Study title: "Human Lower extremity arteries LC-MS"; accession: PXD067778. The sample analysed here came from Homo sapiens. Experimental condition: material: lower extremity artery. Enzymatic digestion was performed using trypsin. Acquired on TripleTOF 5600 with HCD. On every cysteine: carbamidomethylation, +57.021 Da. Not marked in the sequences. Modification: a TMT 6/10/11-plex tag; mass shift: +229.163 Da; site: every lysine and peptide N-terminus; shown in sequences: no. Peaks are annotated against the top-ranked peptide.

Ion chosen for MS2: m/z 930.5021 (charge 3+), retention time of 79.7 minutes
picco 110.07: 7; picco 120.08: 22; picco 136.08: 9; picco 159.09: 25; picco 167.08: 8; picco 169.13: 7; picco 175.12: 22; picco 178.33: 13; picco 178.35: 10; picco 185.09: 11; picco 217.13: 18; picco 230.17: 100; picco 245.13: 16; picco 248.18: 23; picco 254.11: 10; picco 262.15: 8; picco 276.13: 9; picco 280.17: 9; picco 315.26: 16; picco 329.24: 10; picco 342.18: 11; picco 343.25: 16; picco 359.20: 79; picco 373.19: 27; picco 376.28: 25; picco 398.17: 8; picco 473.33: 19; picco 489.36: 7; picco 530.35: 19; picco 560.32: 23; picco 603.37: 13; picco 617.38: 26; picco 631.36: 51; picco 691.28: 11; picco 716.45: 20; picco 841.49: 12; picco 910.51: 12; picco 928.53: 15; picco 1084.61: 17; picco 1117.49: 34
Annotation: y1 at 376.28 | y2 at 473.33 | y3 at 530.35 | y4 at 617.38 | y5 at 716.45 | b1 at 329.24 | b4 at 560.32 | b5 at 631.36 | b7 at 841.49 | b8 at 928.53 | b10 at 1084.61 | b8-H2O at 910.51 | a5 at 603.37 | imm(F) at 120.08 | imm(W) at 159.09 | tag ion at 230.17
Interpretation: VSGSAPISVGWFQDGNEIVSGPK
Estimated confidence: high
Not ruled out: n/a
Chemical formula: C120[13C]8H199N29[15N]2O38
Theoretical neutral mass: 2788.4801 Da
Intensity explained: 51%
Bond coverage: 11 of 22
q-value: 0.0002
Protein: Titin (TTN, Q8WZ42)
Stretches of unproven order: S2-S4, P6-I7, V9-G10, W11-I18